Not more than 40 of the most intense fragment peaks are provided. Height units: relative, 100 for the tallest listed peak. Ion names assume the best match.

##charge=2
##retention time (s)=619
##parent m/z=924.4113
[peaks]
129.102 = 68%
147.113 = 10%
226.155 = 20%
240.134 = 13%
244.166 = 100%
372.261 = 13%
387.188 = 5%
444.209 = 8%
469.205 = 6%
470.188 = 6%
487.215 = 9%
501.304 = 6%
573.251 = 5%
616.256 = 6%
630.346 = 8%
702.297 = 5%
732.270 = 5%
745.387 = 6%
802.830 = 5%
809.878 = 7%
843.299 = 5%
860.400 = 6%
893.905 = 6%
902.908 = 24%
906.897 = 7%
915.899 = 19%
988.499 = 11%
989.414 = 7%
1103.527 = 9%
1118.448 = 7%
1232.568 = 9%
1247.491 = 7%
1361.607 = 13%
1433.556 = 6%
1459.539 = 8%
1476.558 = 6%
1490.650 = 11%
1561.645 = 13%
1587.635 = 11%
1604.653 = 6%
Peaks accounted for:
147.113,y1
244.166,y2
372.261,y3
501.304,y4
630.346,y5
860.400,y7
988.499,y8
1103.527,y9
1232.568,y10
1361.607,y11
1490.650,y12
809.878,y13++
487.215,b4
616.256,b5
1476.558,b12
1604.653,b13
802.830,b13++
129.102,y1-H2O
226.155,y2-H2O
469.205,b4-H2O
470.188,b4-NH3
843.299,b7-NH3
1459.539,b12-NH3
1587.635,b13-NH3
915.899,parent-NH3++
387.188,int(EKE)
Putative IDs:
  (carb)-GEKEEEDKDDEEKPK (confident)
Modifications: carbamylation on the N-terminus
Monoisotopic mass: 1846.8068 Da
Precursor mass error: +0.6 ppm
Share of listed intensity explained: 76%
Bond coverage: 12 of 14
Observed mass: 1846.808 Da
Order not shown by the fragments: G1-E2

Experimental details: Source species: Homo sapiens. Sample conditions: clinical group: histologically normal; time: adult; material: monocytes; extract: basic reversed-phase peptide fractionation; method: basic reversed-phase fractionation, LTQ Orbitrap Elite; fraction: 24. Enzyme: trypsin. Fragmentation mode: HCD.